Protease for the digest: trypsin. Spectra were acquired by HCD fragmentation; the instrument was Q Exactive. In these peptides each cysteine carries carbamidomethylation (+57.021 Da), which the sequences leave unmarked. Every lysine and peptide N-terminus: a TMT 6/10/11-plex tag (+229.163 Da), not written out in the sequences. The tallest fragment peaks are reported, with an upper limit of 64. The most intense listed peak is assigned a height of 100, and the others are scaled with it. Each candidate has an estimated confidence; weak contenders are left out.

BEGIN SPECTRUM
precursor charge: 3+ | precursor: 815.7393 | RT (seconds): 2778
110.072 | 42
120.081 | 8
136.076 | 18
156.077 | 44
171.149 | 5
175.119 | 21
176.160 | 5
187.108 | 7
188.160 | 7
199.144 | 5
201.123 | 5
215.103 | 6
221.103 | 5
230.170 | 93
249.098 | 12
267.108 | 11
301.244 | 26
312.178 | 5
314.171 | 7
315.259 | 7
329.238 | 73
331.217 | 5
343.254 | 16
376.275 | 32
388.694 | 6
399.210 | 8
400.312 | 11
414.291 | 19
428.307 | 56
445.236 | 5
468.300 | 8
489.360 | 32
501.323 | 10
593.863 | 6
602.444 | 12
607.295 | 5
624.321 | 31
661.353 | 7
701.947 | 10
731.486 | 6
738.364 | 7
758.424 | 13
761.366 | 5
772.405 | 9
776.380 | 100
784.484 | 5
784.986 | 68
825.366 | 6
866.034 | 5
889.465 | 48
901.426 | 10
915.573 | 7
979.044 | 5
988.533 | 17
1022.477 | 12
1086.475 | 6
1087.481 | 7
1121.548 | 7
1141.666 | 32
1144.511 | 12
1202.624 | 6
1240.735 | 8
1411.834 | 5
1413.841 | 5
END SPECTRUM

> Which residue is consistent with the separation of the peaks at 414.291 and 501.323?
Spacing 87.032 -> serine (S), residue mass 87.032.

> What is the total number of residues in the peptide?
Peptide length = 20 residues.

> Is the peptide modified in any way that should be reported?
No.

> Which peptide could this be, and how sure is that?
LASCDIVVDVGGEYNPQSHR
Est. probability: 99%

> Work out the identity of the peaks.
110.072 -> imm(H), 136.076 -> imm(Y), 175.119 -> y(1), 230.170 -> intact tag, 312.178 -> y(2), 314.171 -> int. VVD, 315.259 -> a(1), 343.254 -> b(1), 399.210 -> y(3), 414.291 -> b(2), 501.323 -> b(3), 607.295 -> y(5)-NH3, 624.321 -> y(5), 661.353 -> b(4), 738.364 -> y(6), 776.380 -> b(5), 889.465 -> b(6), 901.426 -> y(7), 988.533 -> b(7), 1087.481 -> y(9), 1144.511 -> y(10), 1202.624 -> b(9)

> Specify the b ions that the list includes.
b1, b2, b3, b4, b5, b6, b7 and b9.

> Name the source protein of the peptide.
MYG1 exonuclease (Myg1, Q9JK81), residues 84 to 103.